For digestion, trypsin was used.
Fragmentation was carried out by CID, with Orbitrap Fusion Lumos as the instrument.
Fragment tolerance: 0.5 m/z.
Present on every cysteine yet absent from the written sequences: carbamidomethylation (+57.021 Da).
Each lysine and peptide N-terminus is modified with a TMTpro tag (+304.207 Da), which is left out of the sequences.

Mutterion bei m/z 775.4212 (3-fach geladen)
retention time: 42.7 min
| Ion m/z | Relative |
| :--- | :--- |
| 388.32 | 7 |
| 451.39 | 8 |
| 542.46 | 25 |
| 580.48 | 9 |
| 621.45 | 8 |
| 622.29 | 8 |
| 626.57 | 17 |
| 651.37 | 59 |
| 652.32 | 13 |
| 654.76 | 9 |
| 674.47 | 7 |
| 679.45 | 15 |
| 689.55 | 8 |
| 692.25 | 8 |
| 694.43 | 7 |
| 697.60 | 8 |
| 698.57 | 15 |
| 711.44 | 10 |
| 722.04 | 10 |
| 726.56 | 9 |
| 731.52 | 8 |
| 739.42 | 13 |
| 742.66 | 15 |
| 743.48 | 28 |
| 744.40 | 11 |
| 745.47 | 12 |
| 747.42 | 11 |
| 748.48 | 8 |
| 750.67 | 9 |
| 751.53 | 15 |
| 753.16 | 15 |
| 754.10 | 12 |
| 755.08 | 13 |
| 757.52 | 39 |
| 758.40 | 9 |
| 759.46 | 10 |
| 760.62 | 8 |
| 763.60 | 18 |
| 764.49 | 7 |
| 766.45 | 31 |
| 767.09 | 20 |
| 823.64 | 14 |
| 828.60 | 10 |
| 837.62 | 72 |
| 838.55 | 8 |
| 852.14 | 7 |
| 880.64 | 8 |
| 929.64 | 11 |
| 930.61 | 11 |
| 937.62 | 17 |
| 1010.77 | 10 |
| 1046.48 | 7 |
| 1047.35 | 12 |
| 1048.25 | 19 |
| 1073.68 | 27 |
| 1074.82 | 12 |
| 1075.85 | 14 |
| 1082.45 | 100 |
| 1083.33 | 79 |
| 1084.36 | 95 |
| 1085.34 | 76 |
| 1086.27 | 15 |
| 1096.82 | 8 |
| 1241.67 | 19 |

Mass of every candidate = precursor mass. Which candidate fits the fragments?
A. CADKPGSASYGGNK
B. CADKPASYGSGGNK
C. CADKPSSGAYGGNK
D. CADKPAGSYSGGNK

CADKPAGSYSGGNK (D).

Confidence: 99%
Fragment assignments:
451.39 y1
542.46 b4++
621.45 y10++
626.57 b6++
651.37 b3
652.32 b3 iso1
654.76 b7++
679.45 y4
689.55 b8-H2O++
698.57 b8++
766.45 y5
823.64 b10++
837.62 y11++
852.14 b11++
880.64 b12++
929.64 y6
930.61 y13++
937.62 b13++
1073.68 y8
1074.82 y8 iso1
1241.67 y10